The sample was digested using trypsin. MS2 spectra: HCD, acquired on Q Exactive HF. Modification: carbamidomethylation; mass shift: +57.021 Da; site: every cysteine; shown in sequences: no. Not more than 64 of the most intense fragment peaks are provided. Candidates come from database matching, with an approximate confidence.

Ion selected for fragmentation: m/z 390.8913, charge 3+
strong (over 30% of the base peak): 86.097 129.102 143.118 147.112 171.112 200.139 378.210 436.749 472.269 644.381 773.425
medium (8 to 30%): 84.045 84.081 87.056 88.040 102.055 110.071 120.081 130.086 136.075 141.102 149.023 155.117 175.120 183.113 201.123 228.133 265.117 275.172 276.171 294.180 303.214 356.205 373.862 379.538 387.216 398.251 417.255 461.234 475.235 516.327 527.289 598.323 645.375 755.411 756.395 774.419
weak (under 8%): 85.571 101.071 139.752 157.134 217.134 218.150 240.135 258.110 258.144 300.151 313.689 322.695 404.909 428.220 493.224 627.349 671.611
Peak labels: 84.045: immonium E-H2O, 84.081: immonium K-NH3, 86.097: immonium L/I, 87.056: a1, 101.071: immonium Q, 102.055: immonium E, 143.118: internal AV-CO, 171.112: internal AV, 175.120: y1, 200.139: a2, 228.133: b2, 258.110: internal EQ, 303.214: y2, 322.695: y5++, 378.210: y6-H2O++, 387.216: y6++, 417.255: y3, 436.749: y7++, 472.269: y8++, 516.327: y4, 527.289: b5, 627.349: y5-NH3, 644.381: y5, 755.411: y6-H2O, 756.395: y6-NH3, 773.425: y6
Sequences that fit:
1. NIAVEQVNKR (confidence 0.99)
Elemental formula: C49H87N17O16
Calculated mass: 1169.6517 Da
Precursor mass error: +0.3 ppm
Explained intensity: 60%
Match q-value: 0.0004
Protein: Potassium-transporting ATPase alpha chain 2 (Atp12a, Q9Z1W8)
Residues: 660-669
Precursor neutral mass: 1169.652 Da
Order taken from the database: N1-I2